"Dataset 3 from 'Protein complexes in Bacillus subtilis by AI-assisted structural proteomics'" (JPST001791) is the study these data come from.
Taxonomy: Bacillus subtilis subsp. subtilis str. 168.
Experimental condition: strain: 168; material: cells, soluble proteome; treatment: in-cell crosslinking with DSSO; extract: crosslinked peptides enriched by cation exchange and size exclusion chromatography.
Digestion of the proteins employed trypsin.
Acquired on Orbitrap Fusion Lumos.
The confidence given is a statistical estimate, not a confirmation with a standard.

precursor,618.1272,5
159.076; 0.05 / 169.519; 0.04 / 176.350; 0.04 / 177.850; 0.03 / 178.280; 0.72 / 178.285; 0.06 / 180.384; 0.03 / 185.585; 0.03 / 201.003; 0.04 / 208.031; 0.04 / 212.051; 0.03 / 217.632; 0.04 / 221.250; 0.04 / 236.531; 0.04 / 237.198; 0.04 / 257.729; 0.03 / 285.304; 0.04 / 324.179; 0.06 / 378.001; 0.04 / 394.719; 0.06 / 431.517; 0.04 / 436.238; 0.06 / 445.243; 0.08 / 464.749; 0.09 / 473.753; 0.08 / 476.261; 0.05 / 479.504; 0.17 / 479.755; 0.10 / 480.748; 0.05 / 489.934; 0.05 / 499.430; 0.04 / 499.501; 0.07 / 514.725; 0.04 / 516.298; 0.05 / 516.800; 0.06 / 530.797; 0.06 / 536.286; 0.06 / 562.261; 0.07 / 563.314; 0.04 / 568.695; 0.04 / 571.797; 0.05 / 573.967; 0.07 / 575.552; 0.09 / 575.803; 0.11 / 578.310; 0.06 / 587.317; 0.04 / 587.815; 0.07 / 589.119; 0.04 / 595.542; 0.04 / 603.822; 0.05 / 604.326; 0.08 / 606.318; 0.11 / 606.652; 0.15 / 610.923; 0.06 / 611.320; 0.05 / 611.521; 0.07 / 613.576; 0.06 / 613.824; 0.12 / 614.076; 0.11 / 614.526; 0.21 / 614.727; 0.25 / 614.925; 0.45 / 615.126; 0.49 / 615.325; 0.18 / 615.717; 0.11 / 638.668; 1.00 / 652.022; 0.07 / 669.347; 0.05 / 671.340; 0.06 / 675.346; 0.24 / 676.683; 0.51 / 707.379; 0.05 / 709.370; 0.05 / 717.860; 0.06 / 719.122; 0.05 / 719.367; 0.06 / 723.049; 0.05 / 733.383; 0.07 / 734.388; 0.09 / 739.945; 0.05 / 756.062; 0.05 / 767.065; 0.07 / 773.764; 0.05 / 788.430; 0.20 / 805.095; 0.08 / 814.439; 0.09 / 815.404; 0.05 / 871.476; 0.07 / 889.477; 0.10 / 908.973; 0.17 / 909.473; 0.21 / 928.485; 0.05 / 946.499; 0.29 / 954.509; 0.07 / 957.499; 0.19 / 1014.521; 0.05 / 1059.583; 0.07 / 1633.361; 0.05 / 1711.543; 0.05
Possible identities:
1. EREFLLTGLNPPAQAHETKPLTYWFK | strong
Calculated monoisotopic mass: 3085.6025 Da
Error: -0.9 ppm
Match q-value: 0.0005
Organism: Bacillus subtilis
Precursor neutral mass: 3085.600 Da
Stretches of unproven order: E1-F4, A13-K19, P20-K26
Ion assignments: {"y16+++": 638.668, "y17+++": 676.683, "p-NH3^5 iso2": 615.126, "p-NH3^5 iso1": 614.925, "b8": 946.499, "p-NH3^5": 614.727, "b5": 675.346, "p-H2O^5": 614.526, "y15++ iso1": 909.473, "b6": 788.430, "y16++": 957.499, "p-NH3^5 iso3": 615.325, "y15++": 908.973, "y15+++ iso1": 606.652, "y15+++": 606.318, "b7": 889.477, "b8-H2O++": 464.749, "b7++": 445.243, "b8++": 473.753, "y7": 954.509, "b4": 562.261, "y20+++": 767.065, "y19+++": 733.383, "b9": 1059.583, "y14+++": 573.967, "b7-H2O++": 436.238, "b10-H2O++": 578.310, "b6++": 394.719, "y17++": 1014.521, "internal-TG": 159.076, "b8-H2O": 928.485, "b10++": 587.317}